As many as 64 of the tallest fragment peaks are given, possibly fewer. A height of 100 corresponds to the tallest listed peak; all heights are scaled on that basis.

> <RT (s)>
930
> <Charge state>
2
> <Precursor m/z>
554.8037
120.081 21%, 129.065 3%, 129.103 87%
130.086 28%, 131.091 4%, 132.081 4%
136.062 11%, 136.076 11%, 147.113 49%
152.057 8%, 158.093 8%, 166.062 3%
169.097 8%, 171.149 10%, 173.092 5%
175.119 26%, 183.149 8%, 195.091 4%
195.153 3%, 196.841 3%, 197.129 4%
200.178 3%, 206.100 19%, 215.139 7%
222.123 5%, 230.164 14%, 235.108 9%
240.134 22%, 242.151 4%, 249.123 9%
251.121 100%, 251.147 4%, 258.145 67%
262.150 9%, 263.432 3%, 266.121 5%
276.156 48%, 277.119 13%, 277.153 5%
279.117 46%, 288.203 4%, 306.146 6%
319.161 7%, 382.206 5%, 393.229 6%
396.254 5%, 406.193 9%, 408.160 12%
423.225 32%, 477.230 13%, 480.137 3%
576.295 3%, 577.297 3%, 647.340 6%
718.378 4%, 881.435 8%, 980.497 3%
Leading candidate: KVYAAVASGDK (99%)
Chemical formula: C49H81N13O16 | Calculated monoisotopic mass: 1107.5924 Da | Intensity explained: 28% | Cleavages seen: 9 of 10 | Source protein: Small ribosomal subunit protein bS20 (rpsT, B4F2T3) | Location: 34-44 | Taxon: Proteus mirabilis | Order not shown by the fragments: G9-D10
Ions assigned: y1-H2O (129.103); y1-NH3 (130.086); y1-NH3 isotope (131.091); Y immonium (136.076); y1 (147.113); a2 (200.178); y3 (319.161); y4 (406.193); y5 (477.230); y6 (576.295); y7 (647.340); y8 (718.378); y9 (881.435); y10 (980.497)

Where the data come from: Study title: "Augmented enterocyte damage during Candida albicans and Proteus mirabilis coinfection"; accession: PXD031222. Species listed for the study: Candida albicans and Proteus mirabilis HI4320. The digestion used trypsin. Source instrument: Q Exactive HF.